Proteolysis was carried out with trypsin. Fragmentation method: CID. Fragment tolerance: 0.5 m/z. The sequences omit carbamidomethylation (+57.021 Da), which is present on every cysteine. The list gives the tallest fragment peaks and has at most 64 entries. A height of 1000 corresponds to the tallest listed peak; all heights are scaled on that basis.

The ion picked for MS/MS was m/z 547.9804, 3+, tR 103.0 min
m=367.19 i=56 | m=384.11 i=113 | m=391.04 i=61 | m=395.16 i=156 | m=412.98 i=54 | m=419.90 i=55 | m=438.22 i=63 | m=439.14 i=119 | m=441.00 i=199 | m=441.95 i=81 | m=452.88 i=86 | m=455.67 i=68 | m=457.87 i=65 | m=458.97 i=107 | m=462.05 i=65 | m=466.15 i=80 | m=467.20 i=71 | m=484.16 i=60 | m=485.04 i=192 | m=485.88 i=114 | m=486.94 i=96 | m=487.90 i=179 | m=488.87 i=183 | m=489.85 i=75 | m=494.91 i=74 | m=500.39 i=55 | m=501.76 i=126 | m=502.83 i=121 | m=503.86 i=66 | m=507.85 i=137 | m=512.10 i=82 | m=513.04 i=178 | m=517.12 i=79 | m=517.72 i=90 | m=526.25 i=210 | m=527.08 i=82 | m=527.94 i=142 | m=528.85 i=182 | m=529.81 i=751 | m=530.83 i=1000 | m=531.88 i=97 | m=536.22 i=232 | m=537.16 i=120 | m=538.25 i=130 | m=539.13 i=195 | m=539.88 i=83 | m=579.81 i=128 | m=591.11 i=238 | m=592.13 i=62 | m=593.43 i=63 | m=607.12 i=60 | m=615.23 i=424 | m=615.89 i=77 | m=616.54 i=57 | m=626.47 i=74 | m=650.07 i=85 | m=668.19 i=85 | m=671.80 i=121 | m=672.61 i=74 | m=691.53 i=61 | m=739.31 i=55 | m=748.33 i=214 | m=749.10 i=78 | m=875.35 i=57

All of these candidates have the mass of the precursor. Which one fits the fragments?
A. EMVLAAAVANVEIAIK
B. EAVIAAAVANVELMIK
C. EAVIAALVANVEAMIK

C
b and y ions that find a matching peak: 3 for A, 10 for B and 12 for C.

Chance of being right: 99%
Marked peaks: 615.23 [y12++] | 591.11 [b12++ or y5] | 526.25 [b11++] | 487.90 [y9++] | 395.16 [b4-H2O] | 579.81 [y11++] | 671.80 [y13++] | 626.47 [b13++] | 438.22 [y8++] | 484.16 [b5] | 875.35 [y8] | 419.90 [b9++]